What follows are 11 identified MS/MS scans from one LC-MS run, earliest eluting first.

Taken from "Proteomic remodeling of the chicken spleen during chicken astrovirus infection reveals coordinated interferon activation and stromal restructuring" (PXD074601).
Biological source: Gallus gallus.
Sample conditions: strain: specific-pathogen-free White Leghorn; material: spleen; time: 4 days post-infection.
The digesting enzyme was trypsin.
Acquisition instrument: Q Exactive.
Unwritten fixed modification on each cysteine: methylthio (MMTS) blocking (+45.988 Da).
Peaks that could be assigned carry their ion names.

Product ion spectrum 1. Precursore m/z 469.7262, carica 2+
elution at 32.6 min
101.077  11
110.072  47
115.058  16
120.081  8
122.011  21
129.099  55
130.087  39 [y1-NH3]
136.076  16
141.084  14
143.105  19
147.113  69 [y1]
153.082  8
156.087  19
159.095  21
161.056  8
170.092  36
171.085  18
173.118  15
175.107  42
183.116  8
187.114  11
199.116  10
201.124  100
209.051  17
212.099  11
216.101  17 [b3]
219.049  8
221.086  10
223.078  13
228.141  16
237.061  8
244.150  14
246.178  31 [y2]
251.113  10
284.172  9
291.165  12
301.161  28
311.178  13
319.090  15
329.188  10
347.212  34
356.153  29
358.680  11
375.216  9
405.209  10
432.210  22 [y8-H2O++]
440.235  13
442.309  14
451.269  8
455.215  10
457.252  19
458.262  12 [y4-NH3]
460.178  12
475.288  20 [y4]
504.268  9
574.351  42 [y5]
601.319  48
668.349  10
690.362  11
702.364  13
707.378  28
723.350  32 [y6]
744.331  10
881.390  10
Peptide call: GGTCVQTVK
Est. probability: 0.99
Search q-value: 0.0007 | Organism: Gallus gallus | Order not fixed by the main ion series: G1-T3, Q6-T7

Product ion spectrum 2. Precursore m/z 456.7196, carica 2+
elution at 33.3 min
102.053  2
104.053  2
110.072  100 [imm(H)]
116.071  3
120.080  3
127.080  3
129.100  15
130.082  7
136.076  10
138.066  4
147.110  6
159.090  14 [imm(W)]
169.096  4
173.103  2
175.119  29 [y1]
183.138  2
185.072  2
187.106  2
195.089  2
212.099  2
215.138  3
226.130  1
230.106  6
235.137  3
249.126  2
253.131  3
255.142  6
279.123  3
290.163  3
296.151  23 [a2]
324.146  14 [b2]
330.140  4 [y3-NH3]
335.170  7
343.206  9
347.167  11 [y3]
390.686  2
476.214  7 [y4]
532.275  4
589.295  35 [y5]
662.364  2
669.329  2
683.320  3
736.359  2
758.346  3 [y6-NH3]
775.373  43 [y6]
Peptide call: HWLEGDR
Est. probability: 0.99
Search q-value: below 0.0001 | Organism: Gallus gallus | Order not fixed by the main ion series: G5-D6

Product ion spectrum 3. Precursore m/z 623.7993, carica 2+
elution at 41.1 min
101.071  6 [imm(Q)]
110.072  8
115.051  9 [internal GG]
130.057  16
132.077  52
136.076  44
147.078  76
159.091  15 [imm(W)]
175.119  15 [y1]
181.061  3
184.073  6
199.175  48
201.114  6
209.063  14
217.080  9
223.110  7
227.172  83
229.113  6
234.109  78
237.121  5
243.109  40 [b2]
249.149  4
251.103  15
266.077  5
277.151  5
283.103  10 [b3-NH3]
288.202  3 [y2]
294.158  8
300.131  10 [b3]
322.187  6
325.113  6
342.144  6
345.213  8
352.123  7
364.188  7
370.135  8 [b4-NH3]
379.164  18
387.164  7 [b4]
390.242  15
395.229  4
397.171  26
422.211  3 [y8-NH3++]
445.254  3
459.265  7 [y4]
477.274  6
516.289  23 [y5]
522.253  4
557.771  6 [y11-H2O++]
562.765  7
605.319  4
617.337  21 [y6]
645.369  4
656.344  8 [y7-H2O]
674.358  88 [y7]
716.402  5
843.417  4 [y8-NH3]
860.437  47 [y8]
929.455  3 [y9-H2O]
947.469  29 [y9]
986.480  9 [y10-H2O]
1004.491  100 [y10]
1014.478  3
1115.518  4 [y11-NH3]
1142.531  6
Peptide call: NQGSWGTGGNIR
Est. probability: 0.99
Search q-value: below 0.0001 | Organism: Gallus gallus | Order not fixed by the main ion series: N1-Q2, G9-N10

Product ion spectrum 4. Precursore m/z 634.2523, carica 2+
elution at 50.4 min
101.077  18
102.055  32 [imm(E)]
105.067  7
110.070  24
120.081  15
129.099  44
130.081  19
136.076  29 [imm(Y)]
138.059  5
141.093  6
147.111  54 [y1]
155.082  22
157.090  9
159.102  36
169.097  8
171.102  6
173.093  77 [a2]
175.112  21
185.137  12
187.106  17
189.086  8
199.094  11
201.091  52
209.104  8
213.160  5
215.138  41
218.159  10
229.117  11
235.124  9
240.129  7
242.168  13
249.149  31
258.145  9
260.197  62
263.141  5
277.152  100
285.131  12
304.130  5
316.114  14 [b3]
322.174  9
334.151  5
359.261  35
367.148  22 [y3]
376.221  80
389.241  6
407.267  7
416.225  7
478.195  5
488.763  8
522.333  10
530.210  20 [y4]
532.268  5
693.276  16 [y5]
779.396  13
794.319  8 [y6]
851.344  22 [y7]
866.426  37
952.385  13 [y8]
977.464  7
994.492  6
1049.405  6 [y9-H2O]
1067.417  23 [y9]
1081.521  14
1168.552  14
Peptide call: AEDTGTYYCAK
Est. probability: 0.99
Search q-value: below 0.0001 | Order not fixed by the main ion series: A1-E2, C9-A10

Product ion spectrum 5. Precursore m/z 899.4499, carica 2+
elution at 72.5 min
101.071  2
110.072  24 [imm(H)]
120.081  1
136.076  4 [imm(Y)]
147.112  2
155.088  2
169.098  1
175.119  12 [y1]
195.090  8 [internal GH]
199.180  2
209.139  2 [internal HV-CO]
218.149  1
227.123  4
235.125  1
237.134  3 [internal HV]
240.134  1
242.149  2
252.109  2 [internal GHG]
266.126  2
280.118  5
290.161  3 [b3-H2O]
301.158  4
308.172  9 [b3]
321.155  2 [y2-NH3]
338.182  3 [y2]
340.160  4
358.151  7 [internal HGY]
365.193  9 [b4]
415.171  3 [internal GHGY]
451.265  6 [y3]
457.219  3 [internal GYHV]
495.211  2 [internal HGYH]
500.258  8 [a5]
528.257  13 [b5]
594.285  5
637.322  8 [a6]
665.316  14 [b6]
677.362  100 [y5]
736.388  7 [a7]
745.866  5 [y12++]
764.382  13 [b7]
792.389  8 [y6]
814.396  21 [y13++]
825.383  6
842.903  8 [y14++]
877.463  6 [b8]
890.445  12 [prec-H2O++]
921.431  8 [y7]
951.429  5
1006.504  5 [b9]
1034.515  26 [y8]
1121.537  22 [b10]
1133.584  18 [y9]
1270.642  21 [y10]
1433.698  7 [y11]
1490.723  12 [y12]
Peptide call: IGHGYHVLEDPELYR
Est. probability: 0.99
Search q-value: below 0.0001 | Organism: Gallus gallus | Order not fixed by the main ion series: P11-E12

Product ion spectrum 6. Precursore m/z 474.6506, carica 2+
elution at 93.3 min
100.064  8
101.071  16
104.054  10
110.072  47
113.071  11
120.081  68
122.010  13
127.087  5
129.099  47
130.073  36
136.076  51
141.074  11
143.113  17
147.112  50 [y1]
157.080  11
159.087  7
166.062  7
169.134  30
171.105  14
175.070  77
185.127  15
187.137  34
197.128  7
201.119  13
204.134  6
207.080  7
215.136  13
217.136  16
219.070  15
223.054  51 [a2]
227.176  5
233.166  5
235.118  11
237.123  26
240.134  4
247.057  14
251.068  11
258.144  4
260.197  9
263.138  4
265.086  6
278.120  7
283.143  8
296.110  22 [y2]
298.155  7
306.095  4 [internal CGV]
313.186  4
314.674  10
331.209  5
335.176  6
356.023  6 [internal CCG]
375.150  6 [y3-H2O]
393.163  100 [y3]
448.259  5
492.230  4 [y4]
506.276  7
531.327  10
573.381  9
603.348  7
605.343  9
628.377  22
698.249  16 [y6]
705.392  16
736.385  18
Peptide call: TCCGVPCK
Est. probability: 0.95
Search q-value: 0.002 | Organism: Gallus gallus | Order not fixed by the main ion series: T1-C2, C3-G4

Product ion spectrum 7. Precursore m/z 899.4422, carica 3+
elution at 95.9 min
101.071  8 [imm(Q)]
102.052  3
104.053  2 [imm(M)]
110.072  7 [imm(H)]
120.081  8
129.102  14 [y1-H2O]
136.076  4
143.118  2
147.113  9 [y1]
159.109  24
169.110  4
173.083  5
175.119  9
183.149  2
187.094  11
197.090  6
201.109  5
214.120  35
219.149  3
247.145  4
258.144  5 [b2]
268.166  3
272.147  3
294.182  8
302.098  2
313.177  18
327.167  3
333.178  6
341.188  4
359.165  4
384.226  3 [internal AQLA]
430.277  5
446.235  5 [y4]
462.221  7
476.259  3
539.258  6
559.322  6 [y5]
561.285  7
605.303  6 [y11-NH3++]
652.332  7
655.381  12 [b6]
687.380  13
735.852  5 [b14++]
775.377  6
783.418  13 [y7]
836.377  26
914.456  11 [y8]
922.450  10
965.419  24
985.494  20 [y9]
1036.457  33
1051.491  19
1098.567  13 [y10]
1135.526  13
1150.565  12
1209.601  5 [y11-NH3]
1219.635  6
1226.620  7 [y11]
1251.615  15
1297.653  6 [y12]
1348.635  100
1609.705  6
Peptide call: KENALVQMADGNQAQLAMSHLNGQK
Est. probability: 0.90
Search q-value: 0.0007 | Order not fixed by the main ion series: K1-E2, N3-V6, Q7-Q13, S19-H20, N22-Q24
Looks chimeric with: SVGDGETVEFDVVEGEK (2+), giving y3 333.178, y4 462.221, y5 561.285, y8 922.450, y9 1051.491, y10 1150.565, y11 1251.615

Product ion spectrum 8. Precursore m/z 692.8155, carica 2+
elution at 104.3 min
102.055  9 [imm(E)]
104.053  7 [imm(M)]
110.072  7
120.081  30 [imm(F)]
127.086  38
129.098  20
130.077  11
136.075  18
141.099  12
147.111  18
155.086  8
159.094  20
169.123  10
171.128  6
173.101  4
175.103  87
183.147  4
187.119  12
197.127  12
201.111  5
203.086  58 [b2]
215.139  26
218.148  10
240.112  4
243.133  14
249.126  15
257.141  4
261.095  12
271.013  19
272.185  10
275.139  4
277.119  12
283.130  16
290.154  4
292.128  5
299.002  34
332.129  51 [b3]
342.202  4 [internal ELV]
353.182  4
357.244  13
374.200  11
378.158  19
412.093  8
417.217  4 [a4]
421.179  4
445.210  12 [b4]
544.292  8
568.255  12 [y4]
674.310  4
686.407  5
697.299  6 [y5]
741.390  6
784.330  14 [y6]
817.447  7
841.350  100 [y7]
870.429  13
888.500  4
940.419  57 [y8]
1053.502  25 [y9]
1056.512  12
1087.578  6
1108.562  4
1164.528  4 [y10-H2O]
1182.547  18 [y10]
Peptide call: AMELVGSEFMDR
Est. probability: 0.99
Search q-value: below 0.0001 | Organism: Gallus gallus | Order not fixed by the main ion series: A1-M2, F9-R12

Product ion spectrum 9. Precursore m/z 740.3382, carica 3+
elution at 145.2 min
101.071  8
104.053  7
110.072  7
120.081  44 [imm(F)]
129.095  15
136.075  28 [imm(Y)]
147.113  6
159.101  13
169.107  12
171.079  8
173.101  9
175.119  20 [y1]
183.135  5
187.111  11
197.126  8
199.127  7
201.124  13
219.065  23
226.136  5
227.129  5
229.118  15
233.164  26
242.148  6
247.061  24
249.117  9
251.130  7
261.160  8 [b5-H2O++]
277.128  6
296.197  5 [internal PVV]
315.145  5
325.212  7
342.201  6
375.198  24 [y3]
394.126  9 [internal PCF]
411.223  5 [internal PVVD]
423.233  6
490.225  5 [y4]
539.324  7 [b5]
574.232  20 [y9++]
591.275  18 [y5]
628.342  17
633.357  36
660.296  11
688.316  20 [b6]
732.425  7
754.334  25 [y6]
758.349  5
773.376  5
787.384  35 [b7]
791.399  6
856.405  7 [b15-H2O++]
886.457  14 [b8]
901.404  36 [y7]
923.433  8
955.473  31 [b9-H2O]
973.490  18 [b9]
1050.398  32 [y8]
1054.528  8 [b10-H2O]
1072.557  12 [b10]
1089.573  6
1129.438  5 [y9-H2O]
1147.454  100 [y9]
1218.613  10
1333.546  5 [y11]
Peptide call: KPVVDCVVSVPCFYTDAER
Est. probability: 0.99
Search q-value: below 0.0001 | Organism: Gallus gallus | Order not fixed by the main ion series: K1-D5, A17-E18

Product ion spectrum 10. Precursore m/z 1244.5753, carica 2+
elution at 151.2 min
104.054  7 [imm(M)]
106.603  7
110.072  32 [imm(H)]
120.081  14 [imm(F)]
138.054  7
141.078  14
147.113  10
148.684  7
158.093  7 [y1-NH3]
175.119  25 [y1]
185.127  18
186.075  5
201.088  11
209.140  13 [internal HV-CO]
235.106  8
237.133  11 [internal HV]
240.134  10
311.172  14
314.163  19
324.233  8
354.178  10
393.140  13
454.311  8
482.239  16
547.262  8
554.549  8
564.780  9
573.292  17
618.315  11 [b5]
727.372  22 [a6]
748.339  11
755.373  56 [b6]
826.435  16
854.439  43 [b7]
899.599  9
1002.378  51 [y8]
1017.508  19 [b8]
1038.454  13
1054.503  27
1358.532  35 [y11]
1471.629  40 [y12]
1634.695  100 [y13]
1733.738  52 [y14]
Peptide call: VLEFEHVYLENLPCASMYER
Est. probability: 0.90
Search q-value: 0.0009 | Organism: Gallus gallus | Order not fixed by the main ion series: V1-E5, E10-L12, P13-E19

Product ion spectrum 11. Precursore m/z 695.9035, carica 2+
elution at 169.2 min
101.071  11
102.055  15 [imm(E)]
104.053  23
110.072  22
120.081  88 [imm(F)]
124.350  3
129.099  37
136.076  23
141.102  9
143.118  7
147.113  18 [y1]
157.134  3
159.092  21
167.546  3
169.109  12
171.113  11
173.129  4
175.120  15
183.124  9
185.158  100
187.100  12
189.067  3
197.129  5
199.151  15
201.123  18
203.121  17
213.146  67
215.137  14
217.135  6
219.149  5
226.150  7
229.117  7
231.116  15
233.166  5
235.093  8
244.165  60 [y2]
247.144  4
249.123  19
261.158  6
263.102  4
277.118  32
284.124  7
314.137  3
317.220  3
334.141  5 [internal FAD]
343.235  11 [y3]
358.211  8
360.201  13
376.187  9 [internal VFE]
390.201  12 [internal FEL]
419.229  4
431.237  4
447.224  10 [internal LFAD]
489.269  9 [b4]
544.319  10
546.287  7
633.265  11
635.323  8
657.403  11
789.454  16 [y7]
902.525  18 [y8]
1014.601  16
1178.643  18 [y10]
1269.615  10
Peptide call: IVFELFADIVPK
Est. probability: 0.99
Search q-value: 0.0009 | Organism: Gallus gallus | Order not fixed by the main ion series: I1-V2, F3-E4, F6-I9